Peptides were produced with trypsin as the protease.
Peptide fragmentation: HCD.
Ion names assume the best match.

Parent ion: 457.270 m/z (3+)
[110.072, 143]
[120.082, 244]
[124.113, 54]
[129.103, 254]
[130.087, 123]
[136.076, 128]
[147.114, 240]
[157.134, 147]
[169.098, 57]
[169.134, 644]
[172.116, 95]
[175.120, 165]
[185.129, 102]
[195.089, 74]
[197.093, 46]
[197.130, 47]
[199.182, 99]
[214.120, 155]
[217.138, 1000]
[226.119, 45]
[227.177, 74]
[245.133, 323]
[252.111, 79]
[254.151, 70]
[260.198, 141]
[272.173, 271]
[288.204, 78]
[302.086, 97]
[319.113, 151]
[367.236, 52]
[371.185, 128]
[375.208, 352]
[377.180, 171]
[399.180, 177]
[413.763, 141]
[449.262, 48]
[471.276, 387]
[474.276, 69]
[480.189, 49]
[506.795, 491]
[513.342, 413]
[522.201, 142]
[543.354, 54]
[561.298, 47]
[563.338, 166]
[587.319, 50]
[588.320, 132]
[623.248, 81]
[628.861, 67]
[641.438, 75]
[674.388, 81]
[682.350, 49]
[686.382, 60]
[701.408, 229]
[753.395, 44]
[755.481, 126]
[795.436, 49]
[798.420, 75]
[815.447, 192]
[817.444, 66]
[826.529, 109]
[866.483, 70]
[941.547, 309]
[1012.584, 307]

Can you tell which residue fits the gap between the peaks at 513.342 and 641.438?
Taking the difference yields 128.096, in agreement with lysine (K), residue mass 128.095.

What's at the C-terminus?
Residue: lysine (K).

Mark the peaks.
* 147.114 = y1
* 260.198 = y2
* 513.342 = y5
* 641.438 = y6
* 755.481 = y7
* 413.763 = y8 2+
* 941.547 = y9
* 471.276 = y9 2+
* 1012.584 = y10
* 506.795 = y10 2+
* 563.338 = y11 2+
* 628.861 = y12 2+
* 245.133 = b2
* 129.103 = y1-H2O
* 130.087 = y1-NH3
* 217.138 = a2
* 157.134 = int(IA-CO)
* 185.129 = int(IA)
* 254.151 = int(PGV)
* 367.236 = int(PGVL)

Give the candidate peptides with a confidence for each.
IMIAN[Deamidated]ANKPGVLK
ID confidence: firm

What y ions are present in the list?
y1, y2, y5, y6, y7, y8, y9, y10, y11 and y12.

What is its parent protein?
Calmegin (CLGN, O14967), residues 448 to 460.

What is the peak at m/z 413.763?
The annotation at m/z 413.763 is y8 2+, which stands for the last 8 residues (ANKPGVLK), charge 2+.